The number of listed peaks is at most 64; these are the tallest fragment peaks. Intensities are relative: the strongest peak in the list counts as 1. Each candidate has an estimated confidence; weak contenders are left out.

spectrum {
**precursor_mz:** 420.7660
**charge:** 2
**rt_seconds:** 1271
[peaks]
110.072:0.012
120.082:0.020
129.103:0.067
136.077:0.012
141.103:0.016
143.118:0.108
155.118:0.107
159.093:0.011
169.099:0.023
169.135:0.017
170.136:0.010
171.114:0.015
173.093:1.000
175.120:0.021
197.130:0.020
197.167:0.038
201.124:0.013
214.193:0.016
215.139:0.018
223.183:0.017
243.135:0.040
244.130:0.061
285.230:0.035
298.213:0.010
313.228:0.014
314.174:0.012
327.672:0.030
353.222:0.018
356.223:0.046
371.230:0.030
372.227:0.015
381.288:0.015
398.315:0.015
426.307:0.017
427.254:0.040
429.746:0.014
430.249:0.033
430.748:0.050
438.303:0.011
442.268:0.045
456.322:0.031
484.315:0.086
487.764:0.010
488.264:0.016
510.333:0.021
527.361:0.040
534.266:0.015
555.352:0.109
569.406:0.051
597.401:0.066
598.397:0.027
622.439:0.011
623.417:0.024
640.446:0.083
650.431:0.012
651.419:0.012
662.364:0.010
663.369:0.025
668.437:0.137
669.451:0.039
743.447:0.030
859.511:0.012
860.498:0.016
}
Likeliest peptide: KIEIIAPG [highly likely]
PTMs: none
Chemical formula: C39H69N9O11
Calculated monoisotopic mass: 839.5117 Da
Precursor mass error: +6.9 ppm
Source protein: Uncharacterized protein (SAMN02745219_02005, A0A1M6HG52)
Measured neutral mass: 839.517 Da
Stretches of unproven order: K1-E3, P7-G8
Matched peaks: 173.093 (y(2)) | 244.130 (y(3)) | 371.230 (b(3)) | 484.315 (b(4)) | 597.401 (b(5)) | 668.437 (b(6)) | 353.222 (b(3)-H2O) | 650.431 (b(6)-H2O) | 214.193 (a(2)) | 456.322 (a(4)) | 569.406 (a(5)) | 640.446 (a(6)) | 141.103 (internal-AP-CO) | 169.099 (internal-AP) | 215.139 (internal-IE-CO) | 243.135 (internal-IE) | 298.213 (internal-IIA) | 356.223 (internal-IEI) | 427.254 (internal-EIIA)

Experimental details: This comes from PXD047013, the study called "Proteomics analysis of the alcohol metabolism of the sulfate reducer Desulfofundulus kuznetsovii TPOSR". The biological source of the sample is Desulfofundulus sp. TPOSR. Proteins were subjected to digestion with trypsin. The spectra come from Orbitrap Exploris 480, and fragmentation was by HCD.